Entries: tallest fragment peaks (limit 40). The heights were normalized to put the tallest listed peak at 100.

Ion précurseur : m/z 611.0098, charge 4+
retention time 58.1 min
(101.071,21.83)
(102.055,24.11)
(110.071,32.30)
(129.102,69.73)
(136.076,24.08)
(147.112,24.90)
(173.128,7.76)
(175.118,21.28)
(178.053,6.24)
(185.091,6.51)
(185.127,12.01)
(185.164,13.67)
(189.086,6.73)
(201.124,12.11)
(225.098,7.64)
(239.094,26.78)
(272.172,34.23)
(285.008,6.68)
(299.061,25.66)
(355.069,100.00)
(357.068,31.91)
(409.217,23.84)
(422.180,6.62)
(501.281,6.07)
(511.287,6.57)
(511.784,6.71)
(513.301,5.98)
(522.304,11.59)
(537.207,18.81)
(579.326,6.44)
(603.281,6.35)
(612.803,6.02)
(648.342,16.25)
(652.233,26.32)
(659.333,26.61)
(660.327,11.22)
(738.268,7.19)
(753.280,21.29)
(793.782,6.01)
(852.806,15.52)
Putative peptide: HSLALGSATEDKDSM(ox)ETDDC(cam)SR
Conf.: very likely
Modifications: oxidation on M15 and carbamidomethylation on C20; Formula: C94H153N29O43S2; From protein: Nucleoporin NUP188 (NUP188, Q5SRE5); Organism: Homo sapiens; Measured neutral mass: 2440.010 Da; Order not shown by the fragments: H1-S2, L3-A4, S7-E16, C20-S21
Annotation:
imm E	102.055
imm H	110.071
y1	175.118
b2	225.098
b4	409.217
y3	422.180
b5	522.304
y4	537.207
b6	579.326
b7-H2O	648.342
y5	652.233
y6	753.280
y13-NH3++	793.782

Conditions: Species: Homo sapiens. Experimental condition: strain: primary erythroid progenitor (CFU-E) cells; material: whole cell lysate; clinical group: healthy donor; treatment: unstimulated, growth factor deprived; method: label-free LC-MS/MS, Q Exactive. Protein digestion was performed with trypsin. MS2 fragmentation method: HCD.